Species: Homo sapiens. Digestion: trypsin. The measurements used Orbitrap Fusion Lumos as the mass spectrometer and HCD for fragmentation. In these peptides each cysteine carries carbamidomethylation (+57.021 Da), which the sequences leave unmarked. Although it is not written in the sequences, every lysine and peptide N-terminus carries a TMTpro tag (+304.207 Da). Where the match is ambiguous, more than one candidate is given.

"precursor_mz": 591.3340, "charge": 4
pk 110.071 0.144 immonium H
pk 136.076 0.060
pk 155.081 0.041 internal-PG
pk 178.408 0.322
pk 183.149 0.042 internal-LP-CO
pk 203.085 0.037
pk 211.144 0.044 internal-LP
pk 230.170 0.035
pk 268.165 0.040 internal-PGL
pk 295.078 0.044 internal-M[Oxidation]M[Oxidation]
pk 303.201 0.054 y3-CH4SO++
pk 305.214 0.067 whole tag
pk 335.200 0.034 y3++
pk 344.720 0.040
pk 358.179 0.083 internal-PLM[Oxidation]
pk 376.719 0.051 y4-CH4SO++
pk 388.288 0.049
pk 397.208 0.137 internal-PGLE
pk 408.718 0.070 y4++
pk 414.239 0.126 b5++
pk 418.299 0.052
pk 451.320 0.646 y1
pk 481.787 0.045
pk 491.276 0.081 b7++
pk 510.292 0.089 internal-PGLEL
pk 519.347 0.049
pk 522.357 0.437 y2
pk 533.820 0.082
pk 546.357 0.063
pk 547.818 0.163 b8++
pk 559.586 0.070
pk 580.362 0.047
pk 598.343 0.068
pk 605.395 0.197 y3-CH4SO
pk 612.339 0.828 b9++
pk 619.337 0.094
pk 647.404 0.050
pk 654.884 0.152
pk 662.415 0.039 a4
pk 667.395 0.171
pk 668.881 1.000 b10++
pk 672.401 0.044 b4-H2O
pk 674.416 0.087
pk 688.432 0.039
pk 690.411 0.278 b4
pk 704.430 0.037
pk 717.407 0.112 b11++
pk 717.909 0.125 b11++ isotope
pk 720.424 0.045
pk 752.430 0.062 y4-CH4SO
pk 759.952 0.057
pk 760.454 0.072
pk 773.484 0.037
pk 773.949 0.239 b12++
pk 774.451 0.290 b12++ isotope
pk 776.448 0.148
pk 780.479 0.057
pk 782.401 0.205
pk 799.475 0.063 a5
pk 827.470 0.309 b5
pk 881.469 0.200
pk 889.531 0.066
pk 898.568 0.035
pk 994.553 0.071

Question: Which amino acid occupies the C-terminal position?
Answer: Lysine (K)

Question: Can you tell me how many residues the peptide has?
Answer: The peptide is 16 residues long.

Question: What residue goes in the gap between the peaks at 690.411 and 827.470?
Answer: Subtraction gives 137.059, which matches the residue mass of histidine (H) (137.059).

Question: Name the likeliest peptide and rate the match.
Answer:
#1 NATVHPGLELPLM[Oxidation]M[Oxidation]AK (confidence 99%)

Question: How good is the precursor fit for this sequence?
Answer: The deviation from the calculated m/z of 591.3334 is +1.0 ppm.

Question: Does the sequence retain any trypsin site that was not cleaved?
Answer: Zero.

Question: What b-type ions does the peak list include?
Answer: b4, b5, b7, b8, b9, b10, b11 and b12.